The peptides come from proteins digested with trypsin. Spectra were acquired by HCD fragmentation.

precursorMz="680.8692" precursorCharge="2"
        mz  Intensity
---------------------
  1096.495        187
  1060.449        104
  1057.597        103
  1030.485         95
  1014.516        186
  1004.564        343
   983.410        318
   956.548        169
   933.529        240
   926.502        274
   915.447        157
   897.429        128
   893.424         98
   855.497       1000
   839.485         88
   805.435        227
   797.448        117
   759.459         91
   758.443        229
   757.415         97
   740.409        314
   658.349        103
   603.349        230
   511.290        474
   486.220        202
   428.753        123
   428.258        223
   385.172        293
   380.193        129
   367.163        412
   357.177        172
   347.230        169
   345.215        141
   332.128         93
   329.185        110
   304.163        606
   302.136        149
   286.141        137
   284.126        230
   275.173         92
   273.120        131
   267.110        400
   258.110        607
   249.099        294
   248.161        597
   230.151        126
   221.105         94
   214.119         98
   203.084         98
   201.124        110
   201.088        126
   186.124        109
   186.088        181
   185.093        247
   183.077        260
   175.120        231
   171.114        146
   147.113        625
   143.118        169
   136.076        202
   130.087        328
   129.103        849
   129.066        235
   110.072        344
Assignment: AGEVAKEETVVTK, probability 0.99
Mods: none
Elemental formula: C58H101N15O22
Precursor error: -0.5 ppm
Neutral mass: 1359.724 Da
Explained peaks:
129.103: y1-H2O
147.113: y1
258.110: b3
248.161: y2
1004.564: y9
130.087: y1-NH3
933.529: y8
129.066: b2
805.435: y7
1014.516: b10
357.177: b4
347.230: y3
915.447: b9
286.141: int GEV
897.429: b9-H2O
230.151: y2-H2O
329.185: a4